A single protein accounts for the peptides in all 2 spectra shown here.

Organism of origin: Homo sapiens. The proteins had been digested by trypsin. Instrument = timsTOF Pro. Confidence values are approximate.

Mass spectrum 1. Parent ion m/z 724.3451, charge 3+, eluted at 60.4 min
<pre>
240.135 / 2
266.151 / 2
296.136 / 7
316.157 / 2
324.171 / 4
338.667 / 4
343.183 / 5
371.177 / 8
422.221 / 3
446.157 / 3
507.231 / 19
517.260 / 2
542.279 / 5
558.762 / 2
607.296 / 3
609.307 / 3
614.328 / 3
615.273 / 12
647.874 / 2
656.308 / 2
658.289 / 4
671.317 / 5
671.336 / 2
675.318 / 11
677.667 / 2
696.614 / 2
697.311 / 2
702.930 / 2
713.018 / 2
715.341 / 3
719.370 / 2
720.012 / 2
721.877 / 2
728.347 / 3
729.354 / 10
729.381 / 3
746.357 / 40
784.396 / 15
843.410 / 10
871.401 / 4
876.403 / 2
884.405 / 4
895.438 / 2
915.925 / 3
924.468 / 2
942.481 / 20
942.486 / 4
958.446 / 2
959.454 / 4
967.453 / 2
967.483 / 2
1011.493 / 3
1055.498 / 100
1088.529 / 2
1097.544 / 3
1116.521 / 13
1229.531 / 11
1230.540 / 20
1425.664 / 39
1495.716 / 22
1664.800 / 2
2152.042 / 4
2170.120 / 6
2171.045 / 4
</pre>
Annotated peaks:
y4 542.28
y5 +E 671.32
y6 +L 784.40
y7 +C[Propionamide] 958.45
y8 +P 1055.50
y9 +C[Propionamide] 1229.53
y9^2 615.27
y11 +PV 1425.66
y14 +PAA 1664.80
b3 +SHA 296.14
b5 +PN 507.23
b7 +PA 675.32
b8 +A 746.36
b9 +P 843.41
b10 +V 942.48
b11 +C[Propionamide] 1116.52
b11^2 558.76
b12^2 +P 607.30
y10-NH3^2 656.31
b7-NH3 658.29
b8-H2O 728.35
b10-H2O 924.47
a11 1088.53
PAA internal 240.14
PVC[Propionamide] internal 371.18
Putative IDs:
- SHAPNPAAPVC[Propionamide]PC[Propionamide]LEGFYR [99%]

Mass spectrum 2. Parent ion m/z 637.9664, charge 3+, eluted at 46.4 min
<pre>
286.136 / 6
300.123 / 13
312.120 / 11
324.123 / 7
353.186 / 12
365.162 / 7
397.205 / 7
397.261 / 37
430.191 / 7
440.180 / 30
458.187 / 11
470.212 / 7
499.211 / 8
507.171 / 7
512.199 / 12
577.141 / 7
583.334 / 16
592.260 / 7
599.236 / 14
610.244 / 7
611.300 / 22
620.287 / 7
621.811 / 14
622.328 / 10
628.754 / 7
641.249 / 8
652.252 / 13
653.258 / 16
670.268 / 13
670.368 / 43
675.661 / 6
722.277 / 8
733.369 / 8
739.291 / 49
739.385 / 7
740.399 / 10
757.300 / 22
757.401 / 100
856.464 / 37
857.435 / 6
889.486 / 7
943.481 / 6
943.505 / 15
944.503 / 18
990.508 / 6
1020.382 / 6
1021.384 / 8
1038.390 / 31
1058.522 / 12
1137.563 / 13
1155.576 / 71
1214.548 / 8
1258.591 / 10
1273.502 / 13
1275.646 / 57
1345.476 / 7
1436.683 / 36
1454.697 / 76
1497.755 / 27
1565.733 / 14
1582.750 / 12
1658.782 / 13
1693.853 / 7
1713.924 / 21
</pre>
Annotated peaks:
y3 +HLK 397.26
y4 +W 583.33
y5 +S 670.37
y6 +S 757.40
y7 +V 856.46
y8 +S 943.51
y9 +D 1058.52
y10 +P 1155.58
y11^2 +S 621.81
y13 +PD 1454.70
b4 458.19
b6 +PD 670.27
b7 +S 757.30
y6-H2O 739.39
y10-H2O 1137.56
y13-H2O 1436.68
y14-H2O 1565.73
b3-NH3 312.12
b4-H2O 440.18
b6-H2O 652.25
b7-H2O 739.29
b10-H2O 1038.39
a4 430.19
PDSPD internal 512.20
PDSPDS internal 599.24
y8 isotope 944.50
Putative IDs:
- QAEEPDSPDSVSSWHLK [99%]

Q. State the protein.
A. Ephrin type-B receptor 6 (EPHB6, O15197).

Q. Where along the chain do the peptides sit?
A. QAEEPDSPDSVSSWHLK (134-150), SHAPNPAAPVCPCLEGFYR (338-356).

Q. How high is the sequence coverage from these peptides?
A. Coverage: 36 of 1021 residues, 4%.